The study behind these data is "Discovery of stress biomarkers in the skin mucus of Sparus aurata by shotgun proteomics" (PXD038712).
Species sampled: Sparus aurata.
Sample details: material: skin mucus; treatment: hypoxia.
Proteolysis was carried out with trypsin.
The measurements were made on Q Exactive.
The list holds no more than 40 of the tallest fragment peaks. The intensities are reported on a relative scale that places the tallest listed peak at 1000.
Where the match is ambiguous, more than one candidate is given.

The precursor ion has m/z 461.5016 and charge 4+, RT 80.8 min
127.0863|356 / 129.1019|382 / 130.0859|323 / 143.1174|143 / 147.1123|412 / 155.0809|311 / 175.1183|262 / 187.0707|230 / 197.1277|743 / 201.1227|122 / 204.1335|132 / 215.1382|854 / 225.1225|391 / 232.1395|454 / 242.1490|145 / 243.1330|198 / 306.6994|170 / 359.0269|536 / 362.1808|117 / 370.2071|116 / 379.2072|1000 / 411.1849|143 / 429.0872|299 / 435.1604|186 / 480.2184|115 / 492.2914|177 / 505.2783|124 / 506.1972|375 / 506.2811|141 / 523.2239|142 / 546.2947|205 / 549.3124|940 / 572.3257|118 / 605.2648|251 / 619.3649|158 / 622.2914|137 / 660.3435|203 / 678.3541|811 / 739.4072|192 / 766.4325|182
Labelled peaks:
y1: 147.1123
y7: 739.4072
y7++: 370.2071
b5: 523.2239
b6: 622.2914
y1-H2O: 129.1019
y1-NH3: 130.0859
y10-NH3++: 546.2947
b4-NH3: 435.1604
b5-NH3: 506.1972
b6-NH3: 605.2648
Top candidate: QEHGAVLQLQHEAAALK [good]
Intensity explained: 22%
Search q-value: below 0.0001
Source protein: Plectin b (LOC115567390, A0A671WSJ2)
Protein positions: 1652-1668
Protein's organism: Sparus aurata
Observed mass: 1841.977 Da